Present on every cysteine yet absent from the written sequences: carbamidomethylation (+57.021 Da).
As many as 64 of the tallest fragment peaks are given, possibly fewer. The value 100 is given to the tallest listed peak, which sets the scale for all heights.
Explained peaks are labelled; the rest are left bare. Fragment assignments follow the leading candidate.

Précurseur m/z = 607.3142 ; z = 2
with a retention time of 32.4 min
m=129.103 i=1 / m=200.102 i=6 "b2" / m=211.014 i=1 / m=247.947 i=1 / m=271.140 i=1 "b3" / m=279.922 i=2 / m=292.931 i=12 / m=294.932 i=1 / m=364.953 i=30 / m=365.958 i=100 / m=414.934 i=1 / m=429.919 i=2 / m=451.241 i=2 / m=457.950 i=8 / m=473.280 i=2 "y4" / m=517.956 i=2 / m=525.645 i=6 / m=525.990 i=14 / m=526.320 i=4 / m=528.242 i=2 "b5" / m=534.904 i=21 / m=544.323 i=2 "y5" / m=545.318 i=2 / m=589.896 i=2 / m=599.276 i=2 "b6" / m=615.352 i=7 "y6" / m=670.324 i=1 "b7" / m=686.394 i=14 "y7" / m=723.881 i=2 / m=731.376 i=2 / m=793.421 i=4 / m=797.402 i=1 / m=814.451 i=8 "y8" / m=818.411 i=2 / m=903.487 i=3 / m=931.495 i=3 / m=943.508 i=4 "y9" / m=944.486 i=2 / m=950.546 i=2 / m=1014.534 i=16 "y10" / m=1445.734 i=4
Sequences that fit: {"AQAEQAAAAVQR": 0.99}
Modified residues: none | Formula: C49H84N18O18 | Mass error: -6.0 ppm | Intensity explained: 22% | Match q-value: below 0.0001 | Organism: Pseudomonas fluorescens

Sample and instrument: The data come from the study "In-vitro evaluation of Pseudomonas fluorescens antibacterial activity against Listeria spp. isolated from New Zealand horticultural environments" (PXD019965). Organism: Pseudomonas fluorescens. Conditions of this sample: material: cells; medium: BHI broth; time: 24 h growth; extract: whole-cell lysate, tryptic digest. Proteins were proteolysed with trypsin. Measurements were performed with TripleTOF 6600 as the instrument.